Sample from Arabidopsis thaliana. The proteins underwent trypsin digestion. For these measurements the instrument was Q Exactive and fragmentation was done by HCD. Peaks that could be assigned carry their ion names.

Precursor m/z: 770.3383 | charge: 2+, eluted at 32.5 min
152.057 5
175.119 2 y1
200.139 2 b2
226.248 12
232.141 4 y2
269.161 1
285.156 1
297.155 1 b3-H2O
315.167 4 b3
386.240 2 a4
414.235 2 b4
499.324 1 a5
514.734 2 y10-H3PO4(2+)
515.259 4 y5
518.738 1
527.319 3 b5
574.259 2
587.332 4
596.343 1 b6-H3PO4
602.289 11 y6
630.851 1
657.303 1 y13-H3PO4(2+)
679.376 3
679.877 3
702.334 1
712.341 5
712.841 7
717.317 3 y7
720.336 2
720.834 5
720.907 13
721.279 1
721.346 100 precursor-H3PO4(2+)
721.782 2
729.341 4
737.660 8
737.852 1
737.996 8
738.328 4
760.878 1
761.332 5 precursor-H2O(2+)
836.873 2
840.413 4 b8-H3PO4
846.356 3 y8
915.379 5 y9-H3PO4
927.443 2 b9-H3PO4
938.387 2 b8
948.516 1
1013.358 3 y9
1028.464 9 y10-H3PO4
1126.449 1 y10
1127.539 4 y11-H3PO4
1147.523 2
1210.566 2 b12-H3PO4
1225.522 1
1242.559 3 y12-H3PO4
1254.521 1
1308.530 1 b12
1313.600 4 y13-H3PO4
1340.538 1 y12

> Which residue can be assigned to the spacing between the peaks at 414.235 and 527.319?
The gap is 113.084, which matches leucine or isoleucine (L/I), residue mass 113.084.

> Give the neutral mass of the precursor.
Mass (neutral) 1538.662 Da, computed as (m/z − 1.00728) × 2.

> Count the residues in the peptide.
Its length is 14 residues.

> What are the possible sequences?
KADVLS[Phospho]EDSPGEGR
Conf.: 0.99

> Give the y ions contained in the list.
y1, y2, y5, y6, y7, y8, y9, y10 and y12.

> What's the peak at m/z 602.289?
The ion at m/z 602.289 is y6, corresponding to the last 6 residues (SPGEGR), charge 1+.

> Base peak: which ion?
The ion precursor-H3PO4(2+) gives the peak at m/z 721.346; it corresponds to the whole peptide after loss of phosphoric acid.